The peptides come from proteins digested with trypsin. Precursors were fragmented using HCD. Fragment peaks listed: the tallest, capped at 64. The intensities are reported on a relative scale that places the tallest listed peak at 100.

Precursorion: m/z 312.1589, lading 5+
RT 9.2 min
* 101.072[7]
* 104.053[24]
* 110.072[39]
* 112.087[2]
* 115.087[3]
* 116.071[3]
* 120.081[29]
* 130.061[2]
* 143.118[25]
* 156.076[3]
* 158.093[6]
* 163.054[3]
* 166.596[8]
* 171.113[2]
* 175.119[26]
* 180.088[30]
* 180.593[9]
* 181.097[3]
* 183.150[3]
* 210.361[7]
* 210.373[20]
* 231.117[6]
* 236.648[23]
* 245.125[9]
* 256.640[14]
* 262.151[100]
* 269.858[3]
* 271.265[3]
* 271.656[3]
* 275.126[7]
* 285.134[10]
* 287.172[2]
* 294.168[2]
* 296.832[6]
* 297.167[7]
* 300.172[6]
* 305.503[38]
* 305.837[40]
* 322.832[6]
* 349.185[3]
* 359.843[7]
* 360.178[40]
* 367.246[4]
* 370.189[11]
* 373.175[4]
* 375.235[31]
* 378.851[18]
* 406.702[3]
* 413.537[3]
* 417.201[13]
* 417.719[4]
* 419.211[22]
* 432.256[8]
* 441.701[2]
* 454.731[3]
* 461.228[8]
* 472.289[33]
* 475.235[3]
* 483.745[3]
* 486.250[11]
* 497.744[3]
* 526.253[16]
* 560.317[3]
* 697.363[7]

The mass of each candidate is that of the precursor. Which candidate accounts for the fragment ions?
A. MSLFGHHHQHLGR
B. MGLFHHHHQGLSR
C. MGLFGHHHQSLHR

Candidate B, MGLFHHHHQGLSR. Ion types: b and y; matched: 2 for A, 9 for B and 3 for C.

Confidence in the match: secure
Labelled peaks: 101.072 (imm(Q)), 104.053 (imm(M)), 110.072 (imm(H)), 112.087 (imm(R-NH3)), 120.081 (imm(F)), 143.118 (int. GL-CO), 158.093 (y1-NH3), 171.113 (int. GL), 175.119 (y1), 245.125 (y2-NH3), 262.151 (y2), 271.656 (y5-H2O²⁺), 275.126 (int. HH), 285.134 (int. FH), 370.189 (y9³⁺), 375.235 (y3), 417.719 (y7²⁺), 419.211 (y10³⁺), 432.256 (y4), 486.250 (y8²⁺), 560.317 (y5)